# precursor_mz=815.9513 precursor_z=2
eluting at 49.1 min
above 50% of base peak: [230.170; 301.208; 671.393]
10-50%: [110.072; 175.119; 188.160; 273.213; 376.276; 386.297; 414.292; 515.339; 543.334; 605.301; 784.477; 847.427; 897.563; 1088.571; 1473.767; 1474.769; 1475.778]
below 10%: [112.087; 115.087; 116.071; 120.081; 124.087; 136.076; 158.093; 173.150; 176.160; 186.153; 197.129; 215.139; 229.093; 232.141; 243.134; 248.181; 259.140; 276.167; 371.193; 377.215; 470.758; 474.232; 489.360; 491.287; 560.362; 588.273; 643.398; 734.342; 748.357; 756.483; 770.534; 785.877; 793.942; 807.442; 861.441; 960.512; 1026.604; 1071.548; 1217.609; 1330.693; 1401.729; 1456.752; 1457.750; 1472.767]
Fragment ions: 175.119 y1, 276.167 y2, 377.215 y3, 605.301 y5, 734.342 y6, 847.427 y7, 960.512 y8, 1088.571 y9, 1217.609 y10, 1330.693 y11, 301.208 b1, 414.292 b2, 543.334 b3, 671.393 b4, 784.477 b5, 897.563 b6, 1026.604 b7, 158.093 y1-NH3, 259.140 y2-NH3, 474.232 y4-NH3, 588.273 y5-NH3, 1071.548 y9-NH3, 273.213 a1, 386.297 a2, 515.339 a3, 643.398 a4, 756.483 a5, 807.442 precursor-NH3 2+, 215.139 LE-CO internal, 229.093 NN internal, 243.134 LE internal, 371.193 LEQ internal, 112.087 immonium R-NH3, 230.170 tag ion
First choice: (tmt)-ALEQLLENNTTR
Assignment confidence: 99%
Lower-ranked matches: none
PTMs: a TMT 6/10/11-plex tag on the N-terminus | Formula: C66[13C]4H120N19[15N]O24 | Calculated monoisotopic mass: 1629.8889 Da | Precursor mass error: -0.5 ppm | Explained intensity: 73% | Observed mass: 1629.888 Da

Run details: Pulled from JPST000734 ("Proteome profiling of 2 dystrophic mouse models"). Biological source: Mus musculus. Experimental condition: strain: C57BL/6 background; material: tibialis anterior muscle; health: mixed: healthy and Duchenne muscular dystrophy models; multiplexed genotypes: wild type, mdx, mdx52 (3 mice each); fraction: IEF fraction 48. Digestion of the proteins employed trypsin. The fragmentation method was HCD, and the measurements were made on Q Exactive.